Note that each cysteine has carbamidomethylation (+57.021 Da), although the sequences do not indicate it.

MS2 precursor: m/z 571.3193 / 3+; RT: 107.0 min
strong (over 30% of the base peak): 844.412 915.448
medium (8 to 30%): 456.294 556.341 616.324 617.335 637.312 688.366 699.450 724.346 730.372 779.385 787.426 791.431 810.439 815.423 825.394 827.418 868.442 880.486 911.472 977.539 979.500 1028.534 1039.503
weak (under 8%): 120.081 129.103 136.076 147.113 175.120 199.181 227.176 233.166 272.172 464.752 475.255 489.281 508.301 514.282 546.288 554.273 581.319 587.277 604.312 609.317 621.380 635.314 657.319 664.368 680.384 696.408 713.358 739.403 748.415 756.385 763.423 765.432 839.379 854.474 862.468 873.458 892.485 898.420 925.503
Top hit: KQTPAGLSAAVAAAAADAK, fairly high, 90%
Mass error: +5.6 ppm
Neutral mass: 1710.936 Da
Peak annotations: y1 (147.11), y5 (475.26), y6 (546.29), y7 (617.34), y8 (688.37), y9 (787.43), b7 (696.41), b9 (854.47), b10 (925.50), y1-H2O (129.10), b8-H2O (765.43)

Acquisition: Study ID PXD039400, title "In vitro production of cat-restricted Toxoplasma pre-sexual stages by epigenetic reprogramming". Organisms in this study: Homo sapiens and Toxoplasma gondii RH. Sample conditions: strain: RH AP2XII-1 mAID / AP2XI-2 mAID; material: infected human foreskin fibroblast cells; genotype: AP2XII-1 and AP2XI-2 conditional double knockdown (auxin-inducible degron); treatment: indole-3-acetic acid (AP2 depletion); time: 48 h; medium: DMEM with 10% fetal bovine serum. The proteins had been digested by trypsin. Instrument = Q Exactive HF.